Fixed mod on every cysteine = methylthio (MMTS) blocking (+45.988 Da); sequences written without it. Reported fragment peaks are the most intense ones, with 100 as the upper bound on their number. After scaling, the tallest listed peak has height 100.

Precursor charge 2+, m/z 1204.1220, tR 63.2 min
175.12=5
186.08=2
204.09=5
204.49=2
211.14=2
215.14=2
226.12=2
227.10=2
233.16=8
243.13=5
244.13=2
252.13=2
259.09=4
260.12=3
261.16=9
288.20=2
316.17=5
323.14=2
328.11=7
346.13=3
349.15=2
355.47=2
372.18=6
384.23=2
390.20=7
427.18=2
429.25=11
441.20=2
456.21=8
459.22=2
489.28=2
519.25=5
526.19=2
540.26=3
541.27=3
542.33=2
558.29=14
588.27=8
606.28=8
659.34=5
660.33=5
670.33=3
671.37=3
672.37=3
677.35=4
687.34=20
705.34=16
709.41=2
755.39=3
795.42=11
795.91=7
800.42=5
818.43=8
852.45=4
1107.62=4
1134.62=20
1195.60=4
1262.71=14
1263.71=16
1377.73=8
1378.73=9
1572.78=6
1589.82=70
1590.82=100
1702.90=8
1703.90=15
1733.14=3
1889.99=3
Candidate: FLEESVIPDDKPELSSFSVIR
Estimated confidence: 99%
PTMs: none
Elemental formula: C109H171N25O36
Mass error: -1.0 ppm
Explained intensity: 78%
Cleavages seen: 12 of 20
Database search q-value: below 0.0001
Source protein: Neprilysin-2-like (LOC103516775, A0A1S3DE08)
Protein's organism: Diaphorina citri
Stretches of unproven order: F1-L2, P8-D9, P12-L14, S15-V19
Fragment ions:
1590.82  y14 M+1
1589.82  y14
1134.62  y10
687.34  b6-H2O
705.34  b6
1263.71  y11 M+1
1703.90  y15 M+1
1262.71  y11
795.42  y7
1378.73  y12 M+1
261.16  b2
456.21  int PDDK
233.16  a2
1702.90  y15
588.27  b5-H2O
606.28  b5
818.43  b7
1377.73  y12
390.20  b3
328.11  int PDD
1572.78  y14-NH3
372.18  int LEE
243.13  int LE
175.12  y1
519.25  b4
800.42  b7-H2O
259.09  int EE
677.35  a6
1195.60  parent-NH3++
211.14  int IP
288.20  y2
441.20  int IPDD
215.14  int LE-CO
227.10  int PE
244.13  int DK

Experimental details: Sample organism: Diaphorina citri. The digesting enzyme was trypsin. MS instrument: Q Exactive.